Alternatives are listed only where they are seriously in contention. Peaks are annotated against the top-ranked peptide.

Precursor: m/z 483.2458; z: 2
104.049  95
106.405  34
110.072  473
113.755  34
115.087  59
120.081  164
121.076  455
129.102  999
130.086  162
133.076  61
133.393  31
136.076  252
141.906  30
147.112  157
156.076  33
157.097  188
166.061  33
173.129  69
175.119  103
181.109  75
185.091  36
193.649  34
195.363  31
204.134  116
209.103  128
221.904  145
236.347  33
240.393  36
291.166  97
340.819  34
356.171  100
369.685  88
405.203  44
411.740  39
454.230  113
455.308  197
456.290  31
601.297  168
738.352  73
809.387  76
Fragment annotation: {"y1 +K": 147.112, "y2 +G": 204.134, "y3 +S": 291.166, "y4 +Y": 454.230, "y5 +F": 601.297, "y6 +H": 738.352, "y6^2+": 369.685, "y7 +A": 809.387, "y7^2+": 405.203, "b2 +GV": 157.097, "y1-NH3": 130.086, "a2": 129.102, "internal AH-CO": 181.109, "internal AH": 209.103, "internal AHF": 356.171, "imm. H": 110.072, "imm. F": 120.081, "imm. Y": 136.076}
Sequence: GVAHFYSGK
Assignment confidence: 99%
Modified residues: none | Chemical formula: C45H64N12O12 | Precursor error: +0.4 ppm | Cleavages seen: 7 of 8

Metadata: Protein cleavage by trypsin. Acquired on Orbitrap Fusion. Fragments with a clear isotope pattern were recalculated as singly charged ions.